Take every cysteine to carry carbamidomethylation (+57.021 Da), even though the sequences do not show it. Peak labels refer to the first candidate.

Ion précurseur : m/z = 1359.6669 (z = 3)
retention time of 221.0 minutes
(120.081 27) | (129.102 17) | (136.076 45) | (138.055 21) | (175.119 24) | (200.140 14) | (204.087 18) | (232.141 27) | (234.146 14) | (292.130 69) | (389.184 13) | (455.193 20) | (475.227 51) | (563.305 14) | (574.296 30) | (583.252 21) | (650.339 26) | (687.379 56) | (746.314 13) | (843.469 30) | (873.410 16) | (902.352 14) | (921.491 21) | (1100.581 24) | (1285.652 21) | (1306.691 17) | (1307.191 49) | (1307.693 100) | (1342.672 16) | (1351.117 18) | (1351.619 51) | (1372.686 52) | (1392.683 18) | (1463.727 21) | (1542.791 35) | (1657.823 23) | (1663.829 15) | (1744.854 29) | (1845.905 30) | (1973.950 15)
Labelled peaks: no ion series assigned
Top candidate: none found
Precursor neutral mass: 4075.979 Da

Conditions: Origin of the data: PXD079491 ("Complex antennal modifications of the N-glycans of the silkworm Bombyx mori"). The analysed material came from Bombyx mori. Sample conditions: extract: HILIC glycopeptide enrichment, trypsin in-solution digest. The proteins had been digested by trypsin. Fragment spectra were generated by HCD and measured on Q Exactive HF.